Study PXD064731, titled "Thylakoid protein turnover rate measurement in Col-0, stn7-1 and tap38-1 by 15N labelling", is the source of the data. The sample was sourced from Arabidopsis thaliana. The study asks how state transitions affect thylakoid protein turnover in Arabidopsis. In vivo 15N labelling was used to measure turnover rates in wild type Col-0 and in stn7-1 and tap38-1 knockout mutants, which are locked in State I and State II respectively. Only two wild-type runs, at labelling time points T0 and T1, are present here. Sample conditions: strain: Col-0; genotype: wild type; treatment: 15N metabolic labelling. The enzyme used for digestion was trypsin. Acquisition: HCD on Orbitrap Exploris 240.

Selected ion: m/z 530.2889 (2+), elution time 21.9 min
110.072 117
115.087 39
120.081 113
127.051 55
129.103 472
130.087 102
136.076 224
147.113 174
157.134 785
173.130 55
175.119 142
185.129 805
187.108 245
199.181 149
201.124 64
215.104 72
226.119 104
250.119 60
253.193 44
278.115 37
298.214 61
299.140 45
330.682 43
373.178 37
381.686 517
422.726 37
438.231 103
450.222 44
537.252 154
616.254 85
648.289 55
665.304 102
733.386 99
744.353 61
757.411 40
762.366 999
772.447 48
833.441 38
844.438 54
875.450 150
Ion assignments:
m/z 762.37: y7
m/z 185.13: b2
m/z 157.13: a2
m/z 381.69: y7++
m/z 129.10: y1-H2O
m/z 147.11: y1
m/z 537.25: y5
m/z 875.45: y8
m/z 226.12: PQ internal
m/z 438.23: y8++
m/z 130.09: y1-NH3
m/z 744.35: y7-H2O
m/z 298.21: b3
m/z 648.29: y6-NH3
m/z 450.22: y4
Suggested sequence: ALLPQSTSN(deam)K
Probability: 95%
Modifications: deamidation on N9; Formula: C45H78N12O17; Precursor mass error: +2.3 ppm; Precursor neutral mass: 1058.563 Da; Residues the ladder does not order: A1-L2, P4-Q5, T7-N9